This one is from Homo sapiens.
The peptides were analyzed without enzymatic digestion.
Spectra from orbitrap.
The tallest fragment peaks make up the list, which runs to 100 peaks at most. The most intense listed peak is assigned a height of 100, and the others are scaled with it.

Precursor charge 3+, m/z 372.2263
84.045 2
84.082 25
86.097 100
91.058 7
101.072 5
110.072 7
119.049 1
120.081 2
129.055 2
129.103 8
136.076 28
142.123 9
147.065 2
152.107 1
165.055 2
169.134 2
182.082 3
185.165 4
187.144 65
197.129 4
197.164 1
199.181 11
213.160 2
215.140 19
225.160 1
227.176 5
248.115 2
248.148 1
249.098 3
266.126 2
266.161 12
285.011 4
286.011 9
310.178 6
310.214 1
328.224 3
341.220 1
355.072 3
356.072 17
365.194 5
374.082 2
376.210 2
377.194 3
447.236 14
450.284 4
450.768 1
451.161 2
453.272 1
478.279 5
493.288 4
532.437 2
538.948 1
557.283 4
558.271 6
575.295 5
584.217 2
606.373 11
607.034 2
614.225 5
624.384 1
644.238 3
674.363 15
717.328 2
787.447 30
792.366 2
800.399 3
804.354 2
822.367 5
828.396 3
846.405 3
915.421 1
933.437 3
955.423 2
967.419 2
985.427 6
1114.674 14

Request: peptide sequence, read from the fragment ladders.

Charge 3+ and m/z 372.2263 put the neutral mass of the precursor at 1113.657 Da.

Reading from the C-terminal end, the y series starts at water plus a proton (19.018):
y1 182.082: +163.064 = Y
y2 310.178: +128.096 = K
y3 447.236: +137.058 = H
y4 575.295: +128.059 = Q
y5 674.363: +99.068 = V
y6 787.447: +113.084 = L/I
Subtracting the last y ion from MH+: 327.22 = a gap (residues unknown)

Beginning at a proton (1.007), read the b ions from the N-terminus:
b2 215.140: +214.133 = a mass that would fit L/I + T
b3 328.224: +113.084 = L/I

What the steps support is [214.133]LLVQHKY; they leave the rest open. L = Leu or Ile.

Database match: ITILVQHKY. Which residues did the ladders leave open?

- IT: calculated 214.132, observed 214.133
Total: 1113.655 Da calculated, 1113.657 Da from the precursor.

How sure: 0.99
Annotated peaks:
* 84.045 = Imm-Q-NH3
* 84.082 = Imm-K-NH3
* 86.097 = Imm-L/I
* 101.072 = Imm-Q
* 110.072 = Imm-H
* 136.076 = Imm-Y
* 182.082 = y1
* 185.165 = int. LV-CO
* 187.144 = a2
* 197.129 = b2-H2O
* 199.181 = int. IL-CO
* 213.160 = int. LV
* 215.140 = b2
* 227.176 = int. IL
* 266.126 = int. QH
* 266.161 = int. HK
* 310.178 = y2
* 310.214 = b3-H2O
* 328.224 = b3
* 341.220 = int. LVQ
* 365.194 = int. VQH
* 447.236 = y3
* 450.768 = y7^2
* 478.279 = int. LVQH
* 493.288 = int. VQHK
* 557.283 = y4-H2O
* 558.271 = y4-NH3
* 575.295 = y4
* 674.363 = y5
* 787.447 = y6